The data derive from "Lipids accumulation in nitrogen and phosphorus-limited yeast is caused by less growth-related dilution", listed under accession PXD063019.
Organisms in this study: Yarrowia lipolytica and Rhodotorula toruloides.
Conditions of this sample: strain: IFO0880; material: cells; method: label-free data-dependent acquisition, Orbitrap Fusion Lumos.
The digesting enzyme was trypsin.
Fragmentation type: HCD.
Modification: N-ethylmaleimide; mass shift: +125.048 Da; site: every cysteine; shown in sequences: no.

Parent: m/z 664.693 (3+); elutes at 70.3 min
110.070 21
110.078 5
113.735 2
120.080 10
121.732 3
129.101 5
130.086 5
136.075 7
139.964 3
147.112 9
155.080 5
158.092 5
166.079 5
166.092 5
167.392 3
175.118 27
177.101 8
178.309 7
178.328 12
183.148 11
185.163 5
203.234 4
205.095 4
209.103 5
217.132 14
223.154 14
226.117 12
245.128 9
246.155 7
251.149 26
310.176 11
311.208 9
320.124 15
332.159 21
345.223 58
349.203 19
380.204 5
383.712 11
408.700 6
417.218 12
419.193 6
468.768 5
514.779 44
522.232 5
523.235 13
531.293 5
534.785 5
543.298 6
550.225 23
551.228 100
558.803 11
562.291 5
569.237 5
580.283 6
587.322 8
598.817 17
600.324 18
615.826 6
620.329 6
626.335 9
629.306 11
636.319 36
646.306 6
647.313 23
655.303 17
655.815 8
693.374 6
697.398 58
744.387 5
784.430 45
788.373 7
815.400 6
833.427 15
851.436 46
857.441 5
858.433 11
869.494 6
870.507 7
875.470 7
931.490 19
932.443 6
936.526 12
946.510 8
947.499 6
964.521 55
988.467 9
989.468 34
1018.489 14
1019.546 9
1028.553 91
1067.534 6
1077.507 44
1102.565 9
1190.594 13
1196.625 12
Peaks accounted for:
110.070	Imm-H
120.080	Imm-F
158.092	y_1-NH3+
175.118	y_1+
209.103	b_2+
332.159	int(PFS)
349.203	y_6++
383.712	y_7-H2O++
417.218	b_9-H2O++
514.779	y_9++
531.293	b_11++
580.283	b_6+
693.374	b_7+
697.398	y_6+
784.430	y_7+
833.427	b_9-H2O+
851.436	b_9+
931.490	y_8+
936.526	a_10+
946.510	b_10-H2O+
947.499	b_10-NH3+
964.521	b_10+
1028.553	y_9+
Rank 1: AHGLSNLTGLPFSPPVQTR
Match confidence: 99%
PTMs: none | Formula: C89H142N26O26 | Calculated mass: 1991.0589 Da | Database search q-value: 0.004 | Measured neutral mass: 1991.057 Da | Specificity: one end was not made by the enzyme | Order not fixed by the main ion series: A1-H2, G3-N6, T8-G9, P14-T18